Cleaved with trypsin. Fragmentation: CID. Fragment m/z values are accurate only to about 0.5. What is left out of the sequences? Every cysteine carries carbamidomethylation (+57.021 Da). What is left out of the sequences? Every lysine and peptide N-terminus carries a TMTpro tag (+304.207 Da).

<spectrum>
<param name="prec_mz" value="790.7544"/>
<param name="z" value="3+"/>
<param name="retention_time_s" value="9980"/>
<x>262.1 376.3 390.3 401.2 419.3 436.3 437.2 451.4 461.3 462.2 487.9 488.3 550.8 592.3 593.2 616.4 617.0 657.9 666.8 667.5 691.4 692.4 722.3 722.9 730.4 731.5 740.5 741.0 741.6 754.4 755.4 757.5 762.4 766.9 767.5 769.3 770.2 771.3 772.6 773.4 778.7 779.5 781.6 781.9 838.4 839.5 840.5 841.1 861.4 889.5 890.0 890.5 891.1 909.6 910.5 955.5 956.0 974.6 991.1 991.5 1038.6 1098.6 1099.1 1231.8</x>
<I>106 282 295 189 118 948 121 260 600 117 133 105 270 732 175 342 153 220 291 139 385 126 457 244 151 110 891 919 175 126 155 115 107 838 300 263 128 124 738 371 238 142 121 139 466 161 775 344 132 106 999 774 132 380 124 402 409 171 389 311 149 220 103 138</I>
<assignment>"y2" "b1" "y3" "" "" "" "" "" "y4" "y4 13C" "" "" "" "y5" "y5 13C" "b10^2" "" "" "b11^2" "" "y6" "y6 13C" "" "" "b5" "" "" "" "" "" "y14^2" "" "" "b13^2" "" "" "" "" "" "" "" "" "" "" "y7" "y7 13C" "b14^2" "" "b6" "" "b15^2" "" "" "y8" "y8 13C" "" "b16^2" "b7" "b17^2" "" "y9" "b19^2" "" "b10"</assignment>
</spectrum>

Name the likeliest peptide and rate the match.
APGSLMISGLTEAFVMAQSR - 99%

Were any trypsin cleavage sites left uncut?
Missed cleavages: none.